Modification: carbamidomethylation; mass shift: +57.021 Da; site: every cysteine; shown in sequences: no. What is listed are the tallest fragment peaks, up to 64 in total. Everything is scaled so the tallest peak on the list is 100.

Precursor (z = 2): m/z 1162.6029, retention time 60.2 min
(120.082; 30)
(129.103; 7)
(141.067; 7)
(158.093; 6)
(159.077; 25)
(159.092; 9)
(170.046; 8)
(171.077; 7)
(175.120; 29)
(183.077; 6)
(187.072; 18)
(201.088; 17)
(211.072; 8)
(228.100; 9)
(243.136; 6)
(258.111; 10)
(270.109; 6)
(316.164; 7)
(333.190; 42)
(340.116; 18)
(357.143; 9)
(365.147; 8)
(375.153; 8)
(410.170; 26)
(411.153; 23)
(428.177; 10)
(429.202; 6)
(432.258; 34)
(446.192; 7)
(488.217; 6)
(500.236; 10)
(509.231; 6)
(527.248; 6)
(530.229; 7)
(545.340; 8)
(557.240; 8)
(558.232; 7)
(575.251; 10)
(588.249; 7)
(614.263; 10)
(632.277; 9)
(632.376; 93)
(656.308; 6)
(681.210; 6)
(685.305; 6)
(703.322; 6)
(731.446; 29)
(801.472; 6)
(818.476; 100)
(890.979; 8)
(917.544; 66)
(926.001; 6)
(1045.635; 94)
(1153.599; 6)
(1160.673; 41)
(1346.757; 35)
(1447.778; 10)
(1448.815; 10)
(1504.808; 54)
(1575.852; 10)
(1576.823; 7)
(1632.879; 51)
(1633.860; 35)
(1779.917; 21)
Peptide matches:
1. VSTGEAFGAGTWDKVSVSIVGTR	0.99
Calculated monoisotopic mass: 2323.1808 Da
Precursor mass error: +4.5 ppm
Backbone bonds with an ion: 17 of 22
Source protein: Polyunsaturated fatty acid lipoxygenase ALOX15B (ALOX15B, O15296)
Observed mass: 2323.191 Da
Ion assignments: 818.48: y8; 1045.64: y10; 632.38: y6; 917.54: y9; 1504.81: y14; 1632.88: y16; 333.19: y3; 1160.67: y11; 1346.76: y12; 432.26: y4; 120.08: Imm-F; 175.12: y1; 731.45: y7; 159.08: TG internal; 1779.92: y17; 187.07: GE internal; 201.09: EA internal; 258.11: GEA internal; 1447.78: y13; 1575.85: y15; 159.09: Imm-W; 375.15: STGE internal; 545.34: y5; 316.16: y3-NH3; 141.07: TG-H2O internal; 1153.60: parent-H2O++; 926.00: y18++; 527.25: b6-H2O; 183.08: EA-H2O internal; 158.09: y1-NH3

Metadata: Organism(s): Homo sapiens. Protein digestion was performed with trypsin. These are HCD spectra.